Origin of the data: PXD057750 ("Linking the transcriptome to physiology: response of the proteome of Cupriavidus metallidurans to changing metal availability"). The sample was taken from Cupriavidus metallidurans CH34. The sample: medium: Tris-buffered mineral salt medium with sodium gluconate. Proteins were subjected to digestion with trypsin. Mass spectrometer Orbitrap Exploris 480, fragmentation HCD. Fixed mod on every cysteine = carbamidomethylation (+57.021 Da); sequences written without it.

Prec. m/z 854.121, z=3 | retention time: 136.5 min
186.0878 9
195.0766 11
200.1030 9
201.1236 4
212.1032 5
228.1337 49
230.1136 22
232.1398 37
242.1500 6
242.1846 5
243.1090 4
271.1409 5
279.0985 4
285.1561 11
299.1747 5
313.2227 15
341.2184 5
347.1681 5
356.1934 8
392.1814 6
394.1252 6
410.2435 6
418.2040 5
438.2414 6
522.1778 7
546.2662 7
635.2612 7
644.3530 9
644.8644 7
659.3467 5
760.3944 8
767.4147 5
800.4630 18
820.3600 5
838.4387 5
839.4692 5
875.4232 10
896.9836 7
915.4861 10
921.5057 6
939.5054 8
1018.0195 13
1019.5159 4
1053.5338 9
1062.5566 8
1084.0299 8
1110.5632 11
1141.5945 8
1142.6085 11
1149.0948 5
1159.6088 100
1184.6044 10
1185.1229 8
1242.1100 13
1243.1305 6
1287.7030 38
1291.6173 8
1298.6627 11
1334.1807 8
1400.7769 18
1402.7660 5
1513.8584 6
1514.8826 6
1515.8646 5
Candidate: VAGLNAGADDYLIKPFDLQELAAR
Posterior probability: 90%
Matched intensity: 57%
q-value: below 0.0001
Protein match: Two component transcriptional regulator, winged helix family (Rmet_5798, Q1LB19)
Taxon: Cupriavidus metallidurans
Observed mass: 2559.341 Da
Fragment assignments: 186.0878 -> int(NA) | 200.1030 -> int(AGA) | 228.1337 -> b3 | 242.1500 -> int(LQ) | 242.1846 -> int(IK) | 243.1090 -> int(NAG) | 279.0985 -> int(DY) | 285.1561 -> int(GLN) | 313.2227 -> a4 | 341.2184 -> b4 | 356.1934 -> int(AGLN) | 392.1814 -> int(DYL) | 394.1252 -> int(DDY) | 644.3530 -> y11²⁺ | 800.4630 -> y7 | 915.4861 -> y8 | 1018.0195 -> y18²⁺ | 1053.5338 -> y19²⁺ | 1062.5566 -> y9 | 1110.5632 -> y20²⁺ | 1141.5945 -> y10-H2O | 1149.0948 -> b22-H2O²⁺ | 1159.6088 -> y10 | 1184.6044 -> b23-H2O²⁺ | 1287.7030 -> y11 | 1400.7769 -> y12 | 1513.8584 -> y13